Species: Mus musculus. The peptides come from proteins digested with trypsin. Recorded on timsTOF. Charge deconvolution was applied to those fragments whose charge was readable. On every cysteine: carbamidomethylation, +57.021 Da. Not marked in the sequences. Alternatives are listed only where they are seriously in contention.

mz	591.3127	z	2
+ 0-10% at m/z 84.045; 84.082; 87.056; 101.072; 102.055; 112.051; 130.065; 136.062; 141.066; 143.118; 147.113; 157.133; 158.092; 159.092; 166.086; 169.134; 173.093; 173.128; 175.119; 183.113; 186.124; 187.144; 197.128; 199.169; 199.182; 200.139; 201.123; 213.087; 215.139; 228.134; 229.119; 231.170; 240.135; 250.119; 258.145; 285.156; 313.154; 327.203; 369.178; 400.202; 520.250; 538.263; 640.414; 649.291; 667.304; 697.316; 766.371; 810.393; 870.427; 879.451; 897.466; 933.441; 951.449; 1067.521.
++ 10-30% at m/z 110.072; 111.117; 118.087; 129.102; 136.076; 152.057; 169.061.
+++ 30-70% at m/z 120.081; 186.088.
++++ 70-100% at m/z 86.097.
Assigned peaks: y1 = 118.09 | y2 = 231.17 | y8 = 897.47 | b2 = 186.09 | b3 = 285.16 | b9 = 951.45 | y8-H2O = 879.45 | b2-NH3 = 169.06 | b9-H2O = 933.44 | a2 = 158.09 | imm E-H2O = 84.05 | imm L/I = 86.10 | imm N = 87.06 | imm E = 102.06 | imm H = 110.07
What it could be:
1. ANVELDHATLV (confidence 45%)
Neutral mass: 1180.611 Da